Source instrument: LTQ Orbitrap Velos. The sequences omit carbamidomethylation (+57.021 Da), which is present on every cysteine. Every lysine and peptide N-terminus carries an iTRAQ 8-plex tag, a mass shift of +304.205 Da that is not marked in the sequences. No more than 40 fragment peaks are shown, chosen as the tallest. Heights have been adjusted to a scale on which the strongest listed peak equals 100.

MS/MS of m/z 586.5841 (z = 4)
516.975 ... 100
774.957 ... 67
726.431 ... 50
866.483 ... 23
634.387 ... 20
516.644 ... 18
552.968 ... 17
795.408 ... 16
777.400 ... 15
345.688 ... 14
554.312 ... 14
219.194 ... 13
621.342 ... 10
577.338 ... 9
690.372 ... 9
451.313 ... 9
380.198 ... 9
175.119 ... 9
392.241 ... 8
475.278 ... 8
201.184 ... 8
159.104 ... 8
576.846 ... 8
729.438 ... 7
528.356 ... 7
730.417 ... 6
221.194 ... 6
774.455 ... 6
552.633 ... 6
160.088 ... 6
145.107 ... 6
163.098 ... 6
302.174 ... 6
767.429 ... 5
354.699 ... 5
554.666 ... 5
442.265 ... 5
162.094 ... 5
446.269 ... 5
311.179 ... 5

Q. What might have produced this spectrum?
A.
1. STQSSPPSPDKATK, 99%

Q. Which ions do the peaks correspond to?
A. {"392.241": "b1", "451.313": "y1", "475.278": "b2-H2O", "516.975": "y9³⁺", "528.356": "y4²⁺", "621.342": "b3", "634.387": "y6²⁺", "690.372": "b4-H2O", "726.431": "y8²⁺", "774.957": "y9²⁺", "777.400": "b5-H2O", "795.408": "b5"}

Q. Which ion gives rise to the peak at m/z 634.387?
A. Ion: y6²⁺. m/z: 634.387. Corresponds to the last 6 residues (PDKATK), charge 2+.

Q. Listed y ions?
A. y1, y4, y6, y8 and y9.